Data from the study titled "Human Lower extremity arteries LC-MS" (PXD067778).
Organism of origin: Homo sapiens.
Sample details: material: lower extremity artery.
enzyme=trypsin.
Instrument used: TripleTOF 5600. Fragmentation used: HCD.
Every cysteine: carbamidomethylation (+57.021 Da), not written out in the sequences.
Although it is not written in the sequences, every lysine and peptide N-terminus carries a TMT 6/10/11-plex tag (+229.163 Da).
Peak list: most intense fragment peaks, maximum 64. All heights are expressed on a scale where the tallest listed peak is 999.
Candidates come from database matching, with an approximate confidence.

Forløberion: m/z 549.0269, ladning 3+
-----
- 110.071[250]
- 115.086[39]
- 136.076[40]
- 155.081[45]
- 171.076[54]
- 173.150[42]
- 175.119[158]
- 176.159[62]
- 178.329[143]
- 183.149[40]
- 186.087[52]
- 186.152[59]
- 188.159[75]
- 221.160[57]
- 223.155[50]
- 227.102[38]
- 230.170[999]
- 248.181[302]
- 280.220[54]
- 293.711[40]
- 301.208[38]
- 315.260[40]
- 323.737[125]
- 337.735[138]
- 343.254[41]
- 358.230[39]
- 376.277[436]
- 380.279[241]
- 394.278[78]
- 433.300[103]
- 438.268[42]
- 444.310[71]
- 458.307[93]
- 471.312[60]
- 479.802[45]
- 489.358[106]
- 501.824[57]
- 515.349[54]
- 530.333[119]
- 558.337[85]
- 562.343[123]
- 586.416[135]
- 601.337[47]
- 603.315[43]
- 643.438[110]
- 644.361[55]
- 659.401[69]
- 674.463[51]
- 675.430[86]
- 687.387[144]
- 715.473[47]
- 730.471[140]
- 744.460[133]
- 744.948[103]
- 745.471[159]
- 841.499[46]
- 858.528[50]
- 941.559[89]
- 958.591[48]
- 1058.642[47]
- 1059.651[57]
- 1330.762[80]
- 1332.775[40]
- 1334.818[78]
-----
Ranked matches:
#1 KSIQSGPLK - 0.99
Mods: only the fixed ones
Theoretical neutral mass: 1644.0543 Da
Mass error: +2.8 ppm
Matched intensity: 41%
Bond coverage: 8 of 8
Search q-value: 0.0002
Protein match: MICOS complex subunit MIC60 (IMMT, Q16891)
Stretches of unproven order: none
Fragment matches:
| m/z | ion |
|---|---|
| 230.170 | tag ion |
| 293.711 | y3++ |
| 337.735 | b2++ |
| 376.277 | y1 |
| 394.278 | b3++ |
| 458.307 | b4++ |
| 489.358 | y2 |
| 501.824 | b5++ |
| 530.333 | b6++ |
| 586.416 | y3 |
| 643.438 | y4 |
| 674.463 | b2 |
| 730.471 | y5 |
| 841.499 | y6-NH3 |
| 858.528 | y6 |
| 1058.642 | y8 |
| 1059.651 | b6 |